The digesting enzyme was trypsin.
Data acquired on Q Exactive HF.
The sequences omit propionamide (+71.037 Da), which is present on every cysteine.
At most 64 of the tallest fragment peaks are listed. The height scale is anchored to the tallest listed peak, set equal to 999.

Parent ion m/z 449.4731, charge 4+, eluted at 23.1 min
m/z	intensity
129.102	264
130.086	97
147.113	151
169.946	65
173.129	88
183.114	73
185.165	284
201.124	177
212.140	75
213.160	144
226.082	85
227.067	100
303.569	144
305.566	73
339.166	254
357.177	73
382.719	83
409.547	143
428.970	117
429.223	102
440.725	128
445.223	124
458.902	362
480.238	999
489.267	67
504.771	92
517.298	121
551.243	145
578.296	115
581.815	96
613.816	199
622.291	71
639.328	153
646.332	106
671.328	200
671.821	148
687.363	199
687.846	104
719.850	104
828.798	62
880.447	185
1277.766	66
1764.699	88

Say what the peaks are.
y1 (147.11), y4 (517.30), y5 (646.33), y7 (880.45), y7^2 (440.73), y8^2 (504.77), y9^2 (578.30), y10^2 (613.82), y10^3 (409.55), y11^2 (671.33), y12^2 (719.85), y12^3 (480.24), b3 (357.18), y1-H2O (129.10), y1-NH3 (130.09), y10-CH4SO^2 (581.82), y11-CH4SO^2 (639.33), b2-H2O (226.08), b2-NH3 (227.07), b3-H2O (339.17), b5-H2O (551.24), b6-H2O (622.29), precursor-NH3^4 (445.22)

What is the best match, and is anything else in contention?
QDLPDAM(ox)KPHEIQEK
Assignment confidence: 99%
Could also be: none

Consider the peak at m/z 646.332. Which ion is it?
What appears at m/z 646.332 is y5, namely the last 5 residues (EIQEK), charge 1+.